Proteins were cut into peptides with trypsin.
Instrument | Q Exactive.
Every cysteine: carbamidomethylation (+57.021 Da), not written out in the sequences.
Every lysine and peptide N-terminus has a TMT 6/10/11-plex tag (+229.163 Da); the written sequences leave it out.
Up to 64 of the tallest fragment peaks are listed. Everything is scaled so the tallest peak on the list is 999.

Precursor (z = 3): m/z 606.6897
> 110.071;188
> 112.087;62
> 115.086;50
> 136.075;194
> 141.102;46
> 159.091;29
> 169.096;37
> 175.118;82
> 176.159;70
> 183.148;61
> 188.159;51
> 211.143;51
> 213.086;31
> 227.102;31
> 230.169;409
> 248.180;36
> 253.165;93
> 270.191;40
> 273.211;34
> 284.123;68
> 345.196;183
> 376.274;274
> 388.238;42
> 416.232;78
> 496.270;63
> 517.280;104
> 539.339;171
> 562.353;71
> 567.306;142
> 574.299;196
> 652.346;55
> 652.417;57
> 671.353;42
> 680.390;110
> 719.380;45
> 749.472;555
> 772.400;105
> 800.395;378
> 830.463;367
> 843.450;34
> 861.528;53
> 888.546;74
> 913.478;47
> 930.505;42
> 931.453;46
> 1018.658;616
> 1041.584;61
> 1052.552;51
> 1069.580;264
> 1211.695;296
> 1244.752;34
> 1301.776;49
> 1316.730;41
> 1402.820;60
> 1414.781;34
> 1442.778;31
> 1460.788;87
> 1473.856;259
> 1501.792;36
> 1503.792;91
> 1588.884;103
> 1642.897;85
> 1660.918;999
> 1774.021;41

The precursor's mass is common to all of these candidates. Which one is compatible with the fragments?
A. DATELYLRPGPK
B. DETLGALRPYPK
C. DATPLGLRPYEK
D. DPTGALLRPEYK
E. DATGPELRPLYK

Answer: E

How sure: 0.99
Peak annotations: 112.087 = imm(R-NH3), 136.075 = imm(Y), 183.148 = internal PL-CO, 211.143 = internal PL, 227.102 = internal PE, 230.169 = whole tag, 270.191 = internal LR, 284.123 = internal GPE, 345.196 = b1, 376.274 = y1, 388.238 = a2, 416.232 = b2, 517.280 = b3, 539.339 = y2, 574.299 = b4, 652.417 = y3, 671.353 = b5, 749.472 = y4, 772.400 = a6, 800.395 = b6, 888.546 = y5-NH3, 913.478 = b7, 1018.658 = y6, 1041.584 = a8, 1052.552 = b8-NH3, 1069.580 = b8, 1244.752 = y8, 1301.776 = y9, 1402.820 = y10, 1414.781 = a11, 1442.778 = b11, 1473.856 = y11